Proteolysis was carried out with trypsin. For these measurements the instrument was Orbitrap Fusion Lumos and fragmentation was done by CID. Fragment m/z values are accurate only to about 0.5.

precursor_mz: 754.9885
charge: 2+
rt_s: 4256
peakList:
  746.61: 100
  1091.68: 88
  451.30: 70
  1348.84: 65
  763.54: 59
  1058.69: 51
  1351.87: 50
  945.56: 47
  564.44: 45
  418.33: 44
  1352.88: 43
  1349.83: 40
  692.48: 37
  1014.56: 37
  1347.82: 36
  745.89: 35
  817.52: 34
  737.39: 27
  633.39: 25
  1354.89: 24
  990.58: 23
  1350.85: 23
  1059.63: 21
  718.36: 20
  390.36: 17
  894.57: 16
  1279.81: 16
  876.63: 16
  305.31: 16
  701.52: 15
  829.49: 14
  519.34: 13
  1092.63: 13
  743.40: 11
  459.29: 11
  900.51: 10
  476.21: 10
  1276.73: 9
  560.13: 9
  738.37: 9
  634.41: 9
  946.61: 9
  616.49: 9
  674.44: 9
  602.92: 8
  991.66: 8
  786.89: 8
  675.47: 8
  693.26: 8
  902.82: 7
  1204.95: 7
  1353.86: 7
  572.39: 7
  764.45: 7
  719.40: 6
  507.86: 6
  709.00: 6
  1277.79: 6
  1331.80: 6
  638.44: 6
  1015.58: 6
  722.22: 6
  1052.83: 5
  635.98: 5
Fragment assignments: 451.30 (y1 +K[+304.2071]), 564.44 (y2 +L), 692.48 (y3 +Q), 763.54 (y4 +A), 876.63 (y5 +I), 990.58 (y6 +N), 1091.68 (y7 +T), 418.33 (b1 +[+304.2071]-I), 519.34 (b2 +T), 633.39 (b3 +N), 817.52 (b5 +IA), 945.56 (b6 +Q), 1058.69 (b7 +L), 674.44 (y3-H2O), 616.49 (b3-NH3), 390.36 (a1), 745.89 (precursor-H2O 2+), 634.41 (b3 isotope), 764.45 (y4 isotope), 946.61 (b6 isotope), 991.66 (y6 isotope), 1059.63 (b7 isotope), 1092.63 (y7 isotope)
Sequence: [+304.2071]-ITNIAQLK[+304.2071]
Posterior probability: 99%
PTMs: a TMTpro tag on the N-terminus and a TMTpro tag on K8 | Molecular formula: C56[13C]14H123N13[15N]4O18 | Calculated mass: 1507.9583 Da | Error: +2.7 ppm | Backbone bonds with an ion: 7 of 7 | Neutral mass: 1507.962 Da